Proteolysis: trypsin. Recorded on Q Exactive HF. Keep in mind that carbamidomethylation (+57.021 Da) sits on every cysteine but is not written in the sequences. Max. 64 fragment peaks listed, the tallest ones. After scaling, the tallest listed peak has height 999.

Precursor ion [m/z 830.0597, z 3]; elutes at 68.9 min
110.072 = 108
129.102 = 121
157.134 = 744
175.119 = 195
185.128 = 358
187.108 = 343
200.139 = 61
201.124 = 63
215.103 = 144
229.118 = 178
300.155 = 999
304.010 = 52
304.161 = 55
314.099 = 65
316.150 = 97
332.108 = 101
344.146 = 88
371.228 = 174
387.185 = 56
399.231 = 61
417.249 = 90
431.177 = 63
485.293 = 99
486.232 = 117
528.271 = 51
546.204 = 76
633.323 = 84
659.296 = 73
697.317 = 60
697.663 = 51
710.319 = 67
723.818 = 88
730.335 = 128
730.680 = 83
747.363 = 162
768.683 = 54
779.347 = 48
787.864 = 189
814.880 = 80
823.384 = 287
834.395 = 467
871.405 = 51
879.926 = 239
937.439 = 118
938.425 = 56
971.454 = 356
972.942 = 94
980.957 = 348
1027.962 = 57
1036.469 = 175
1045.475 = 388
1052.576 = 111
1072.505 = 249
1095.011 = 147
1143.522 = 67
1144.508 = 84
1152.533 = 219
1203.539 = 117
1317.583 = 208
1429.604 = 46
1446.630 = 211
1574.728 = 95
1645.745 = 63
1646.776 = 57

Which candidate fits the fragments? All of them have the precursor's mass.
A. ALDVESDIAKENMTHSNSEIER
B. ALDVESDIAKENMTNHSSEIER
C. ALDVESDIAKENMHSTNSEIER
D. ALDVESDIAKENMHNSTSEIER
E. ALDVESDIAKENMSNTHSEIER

Answer: A

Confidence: 0.99
Explained peaks:
175.119,y1 +R
304.161,y2 +E
417.249,y3 +I
633.323,y5 +SE
747.363,y6 +N
834.395,y7 +S
971.454,y8 +H
486.232,y8²⁺
1072.505,y9 +T
1203.539,y10 +M
1317.583,y11 +N
659.296,y11²⁺
1446.630,y12 +E
723.818,y12²⁺
1574.728,y13 +K
787.864,y13²⁺
1645.745,y14 +A
823.384,y14²⁺
879.926,y15²⁺ +I
937.439,y16²⁺ +D
980.957,y17²⁺ +S
1045.475,y18²⁺ +E
1095.011,y19²⁺ +V
1152.533,y20²⁺ +D
768.683,y20³⁺
185.128,b2 +AL
300.155,b3 +D
528.271,b5 +VE
730.335,b7 +SD
871.405,b16²⁺
1036.469,b19²⁺ +NSE
1429.604,y12-NH3
779.347,y13-NH3²⁺
814.880,y14-NH3²⁺
1143.522,y20-H2O²⁺
1027.962,b19-NH3²⁺
157.134,a2
187.108,internal DV-CO
200.139,internal AK
201.124,internal LD-CO
215.103,internal DV
229.118,internal LD
314.099,internal ESD-H2O
316.150,internal VES
332.108,internal ESD
344.146,internal DVE
387.185,internal SDIA
431.177,internal DVES
110.072,imm H